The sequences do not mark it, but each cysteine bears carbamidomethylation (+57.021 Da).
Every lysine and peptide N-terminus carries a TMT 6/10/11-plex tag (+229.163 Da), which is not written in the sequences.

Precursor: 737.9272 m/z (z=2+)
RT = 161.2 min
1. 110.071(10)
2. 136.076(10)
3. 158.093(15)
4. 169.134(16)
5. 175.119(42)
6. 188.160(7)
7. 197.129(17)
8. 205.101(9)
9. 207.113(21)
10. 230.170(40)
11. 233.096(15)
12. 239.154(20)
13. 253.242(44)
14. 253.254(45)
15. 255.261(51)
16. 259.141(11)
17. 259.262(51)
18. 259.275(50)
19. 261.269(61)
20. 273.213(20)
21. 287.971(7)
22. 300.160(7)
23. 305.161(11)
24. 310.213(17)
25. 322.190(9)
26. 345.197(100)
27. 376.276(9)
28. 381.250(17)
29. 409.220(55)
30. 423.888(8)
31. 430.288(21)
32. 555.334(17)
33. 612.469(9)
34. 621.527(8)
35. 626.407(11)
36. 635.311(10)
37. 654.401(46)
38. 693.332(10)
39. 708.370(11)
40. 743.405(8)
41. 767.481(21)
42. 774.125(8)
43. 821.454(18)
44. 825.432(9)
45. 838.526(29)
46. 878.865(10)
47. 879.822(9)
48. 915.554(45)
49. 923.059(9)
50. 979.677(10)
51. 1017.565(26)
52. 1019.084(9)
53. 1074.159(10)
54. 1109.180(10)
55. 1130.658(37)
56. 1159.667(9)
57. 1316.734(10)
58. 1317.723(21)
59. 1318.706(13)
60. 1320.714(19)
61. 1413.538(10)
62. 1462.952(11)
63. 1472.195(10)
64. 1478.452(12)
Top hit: DLPVLAIDSFR
Match confidence: confident, 99%
Mods: only the fixed ones; Chemical formula: C65[13C]4H112N15[15N]O19; Error: +0.3 ppm; From protein: Endoplasmic reticulum resident protein 44 (MGAL_10B003642, A0A8B6H228); Position in protein: 316-326; Species: Mytilus galloprovincialis; Measured neutral mass: 1473.840 Da; Order not shown by the fragments: I7-D8
Fragment assignments: y1+ = 175.12, y2+ = 322.19, y3+ = 409.22, y6+ = 708.37, y7+ = 821.45, y9+ = 1017.57, y10+ = 1130.66, b1+ = 345.20, b3+ = 555.33, b4+ = 654.40, b5+ = 767.48, b6+ = 838.53, y1-NH3+ = 158.09, y2-NH3+ = 305.16, a2+ = 430.29, a4+ = 626.41, int LPV = 310.21, int PVLA = 381.25, tag ion = 230.17

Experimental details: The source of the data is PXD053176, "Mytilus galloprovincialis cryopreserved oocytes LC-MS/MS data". The sample analysed here came from Mytilus galloprovincialis. The sample: material: oocytes; multiplexed conditions: seawater control, DMSO 1.5 M, ethylene glycol 1.5 M, each cryoprotectant with flash freezing or monitored slow freezing; fraction: 6. The proteins underwent trypsin digestion. Instrument = LTQ Orbitrap Elite.